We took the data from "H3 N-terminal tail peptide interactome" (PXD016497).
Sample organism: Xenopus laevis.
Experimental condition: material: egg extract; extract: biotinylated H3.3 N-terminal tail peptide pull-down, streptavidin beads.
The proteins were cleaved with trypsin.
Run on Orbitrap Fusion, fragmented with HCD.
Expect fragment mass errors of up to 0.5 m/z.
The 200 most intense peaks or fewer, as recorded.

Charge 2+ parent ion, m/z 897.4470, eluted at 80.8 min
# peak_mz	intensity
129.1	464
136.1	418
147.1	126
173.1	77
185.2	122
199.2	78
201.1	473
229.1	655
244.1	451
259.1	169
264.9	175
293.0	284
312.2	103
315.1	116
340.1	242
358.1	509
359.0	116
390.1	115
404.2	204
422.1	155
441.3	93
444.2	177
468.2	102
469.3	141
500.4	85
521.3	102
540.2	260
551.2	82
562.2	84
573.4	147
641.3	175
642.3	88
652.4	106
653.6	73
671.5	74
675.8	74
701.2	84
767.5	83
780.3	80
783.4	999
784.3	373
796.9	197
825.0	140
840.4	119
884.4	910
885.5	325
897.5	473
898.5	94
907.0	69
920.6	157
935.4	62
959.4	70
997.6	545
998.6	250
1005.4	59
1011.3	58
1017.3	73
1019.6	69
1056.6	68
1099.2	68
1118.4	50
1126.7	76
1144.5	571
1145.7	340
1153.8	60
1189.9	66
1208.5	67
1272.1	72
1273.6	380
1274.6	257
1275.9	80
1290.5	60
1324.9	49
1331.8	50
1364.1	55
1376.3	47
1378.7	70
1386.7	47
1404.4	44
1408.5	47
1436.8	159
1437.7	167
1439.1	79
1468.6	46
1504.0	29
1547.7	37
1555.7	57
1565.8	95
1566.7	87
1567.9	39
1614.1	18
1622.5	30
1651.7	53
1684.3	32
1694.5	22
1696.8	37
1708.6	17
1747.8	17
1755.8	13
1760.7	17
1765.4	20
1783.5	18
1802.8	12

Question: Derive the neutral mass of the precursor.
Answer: 1792.879 Da = 2 × (m/z − 1.00728).

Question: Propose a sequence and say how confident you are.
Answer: VEEYEFLTPLEEAPK
Posterior probability: 0.99

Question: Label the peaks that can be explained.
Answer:
- y1-H2O, 129.1
- imm Y, 136.1
- y1, 147.1
- a2, 201.1
- b2, 229.1
- y2, 244.1
- y3, 315.1
- b3-H2O, 340.1
- b3, 358.1
- b3 M+1, 359.0
- y4, 444.2
- b4, 521.3
- y5, 573.4
- y7, 783.4
- y7 M+1, 784.3
- y8, 884.4
- y8 M+1, 885.5
- y9, 997.6
- y9 M+1, 998.6
- b8, 1011.3
- y10-H2O, 1126.7
- y10, 1144.5
- y10 M+1, 1145.7
- y11, 1273.6
- y11 M+1, 1274.6
- y12, 1436.8
- y12 M+1, 1437.7
- y13-H2O, 1547.7
- y13, 1565.8
- y13 M+1, 1566.7

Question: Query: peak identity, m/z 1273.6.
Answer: That peak, m/z 1273.6, is y11: the last 11 residues (EFLTPLEEAPK), charge 1+.